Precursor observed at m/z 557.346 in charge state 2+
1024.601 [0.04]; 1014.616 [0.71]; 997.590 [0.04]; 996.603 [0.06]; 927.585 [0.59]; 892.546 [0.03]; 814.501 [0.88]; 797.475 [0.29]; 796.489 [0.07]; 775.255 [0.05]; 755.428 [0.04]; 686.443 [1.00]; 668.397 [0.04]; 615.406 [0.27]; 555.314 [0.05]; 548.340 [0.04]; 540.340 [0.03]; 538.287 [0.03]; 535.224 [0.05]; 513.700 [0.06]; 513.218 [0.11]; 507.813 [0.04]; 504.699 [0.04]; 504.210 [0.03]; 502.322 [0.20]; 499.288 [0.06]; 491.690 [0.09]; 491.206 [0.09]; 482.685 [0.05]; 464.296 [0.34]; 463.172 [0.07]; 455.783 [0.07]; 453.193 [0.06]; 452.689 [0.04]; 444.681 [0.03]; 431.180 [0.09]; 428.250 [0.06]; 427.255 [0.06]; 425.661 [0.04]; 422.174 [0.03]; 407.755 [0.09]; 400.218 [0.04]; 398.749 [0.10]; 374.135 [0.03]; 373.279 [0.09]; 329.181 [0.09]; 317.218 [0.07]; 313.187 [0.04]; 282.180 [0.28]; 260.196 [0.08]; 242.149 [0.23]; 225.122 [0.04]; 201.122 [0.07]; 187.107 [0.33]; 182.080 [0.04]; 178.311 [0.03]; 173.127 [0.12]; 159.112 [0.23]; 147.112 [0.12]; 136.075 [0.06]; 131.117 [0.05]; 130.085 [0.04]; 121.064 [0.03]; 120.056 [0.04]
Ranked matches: {"VSLQAIELLK": 0.99}
PTMs: none | Calculated monoisotopic mass: 1112.6805 Da | Explained intensity: 81% | Bonds covered: 9 of 9 | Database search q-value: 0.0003 | Observed mass: 1112.677 Da | Order not fixed by the main ion series: none
Marked peaks:
1024.601 [0.04] <?>; 1014.616 [0.71] <y(9)>; 997.590 [0.04] <y(9)-NH3>; 996.603 [0.06] <y(9)-H2O>; 927.585 [0.59] <y(8)>; 892.546 [0.03] <?>; 814.501 [0.88] <y(7)>; 797.475 [0.29] <y(7)-NH3>; 796.489 [0.07] <y(7)-H2O>; 775.255 [0.05] <?>; 755.428 [0.04] <?>; 686.443 [1.00] <y(6)>; 668.397 [0.04] <?>; 615.406 [0.27] <y(5)>; 555.314 [0.05] <?>; 548.340 [0.04] <precursor-H2O^2>; 540.340 [0.03] <?>; 538.287 [0.03] <?>; 535.224 [0.05] <?>; 513.700 [0.06] <?>; 513.218 [0.11] <?>; 507.813 [0.04] <y(9)^2>; 504.699 [0.04] <?>; 504.210 [0.03] <?>; 502.322 [0.20] <y(4)>; 499.288 [0.06] <b(5)>; 491.690 [0.09] <?>; 491.206 [0.09] <?>; 482.685 [0.05] <?>; 464.296 [0.34] <y(8)^2>; 463.172 [0.07] <?>; 455.783 [0.07] <y(8)-NH3^2>; 453.193 [0.06] <?>; 452.689 [0.04] <?>; 444.681 [0.03] <?>; 431.180 [0.09] <?>; 428.250 [0.06] <b(4)>; 427.255 [0.06] <AIEL internal>; 425.661 [0.04] <?>; 422.174 [0.03] <?>; 407.755 [0.09] <y(7)^2>; 400.218 [0.04] <SLQA internal>; 398.749 [0.10] <y(7)-H2O^2>; 374.135 [0.03] <?>; 373.279 [0.09] <y(3)>; 329.181 [0.09] <SLQ internal>; 317.218 [0.07] <?>; 313.187 [0.04] <LQA internal>; 282.180 [0.28] <b(3)-H2O>; 260.196 [0.08] <y(2)>; 242.149 [0.23] <LQ internal>; 225.122 [0.04] <?>; 201.122 [0.07] <SL internal>; 187.107 [0.33] <b(2)>; 182.080 [0.04] <?>; 178.311 [0.03] <?>; 173.127 [0.12] <SL-CO internal>; 159.112 [0.23] <a(2)>; 147.112 [0.12] <y(1)>; 136.075 [0.06] <?>; 131.117 [0.05] <?>; 130.085 [0.04] <y(1)-NH3>; 121.064 [0.03] <?>; 120.056 [0.04] <?>

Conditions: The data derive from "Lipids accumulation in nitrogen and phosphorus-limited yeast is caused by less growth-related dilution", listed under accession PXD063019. Species listed for the study: Yarrowia lipolytica and Rhodotorula toruloides. Sample conditions: strain: IFO0880; material: cells; method: label-free data-dependent acquisition, Orbitrap Fusion Lumos. The digesting enzyme was trypsin. Ion dissociation was performed by HCD.